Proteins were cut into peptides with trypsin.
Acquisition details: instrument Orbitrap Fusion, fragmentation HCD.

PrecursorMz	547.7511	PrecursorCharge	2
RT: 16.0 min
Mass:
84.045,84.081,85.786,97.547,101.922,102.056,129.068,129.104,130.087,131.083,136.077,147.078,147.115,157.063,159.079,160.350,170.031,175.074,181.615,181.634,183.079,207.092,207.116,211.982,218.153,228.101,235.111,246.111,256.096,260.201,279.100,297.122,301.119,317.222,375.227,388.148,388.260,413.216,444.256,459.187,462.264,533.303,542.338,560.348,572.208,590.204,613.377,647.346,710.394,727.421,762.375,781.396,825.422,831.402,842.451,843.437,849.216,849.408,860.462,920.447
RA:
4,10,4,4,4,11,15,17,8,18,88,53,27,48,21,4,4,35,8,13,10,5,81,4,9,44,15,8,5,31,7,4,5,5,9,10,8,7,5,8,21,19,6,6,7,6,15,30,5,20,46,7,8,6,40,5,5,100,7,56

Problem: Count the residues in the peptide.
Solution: Its length is 11 residues.

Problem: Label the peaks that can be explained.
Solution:
y1 +K	147.115
y2 +L	260.201
y3 +D	375.227
y4 +S	462.264
y5 +A	533.303
y6 +N	647.346
y7 +D	762.375
y8 +S	849.408
y9 +A	920.447
b2 +SS	175.074
b3 +A	246.111
y1-18	129.104
y1-17	130.087
y4-18	444.256
y8-18	831.402
b2-18	157.063
b3-18	228.101
a2	147.078
int(SA-28)	131.083
int(SA)	159.079
int(DNA)	301.119
imm(K-17)	84.081

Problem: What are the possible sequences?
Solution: SSASDNASDLK
Estimated confidence: 0.99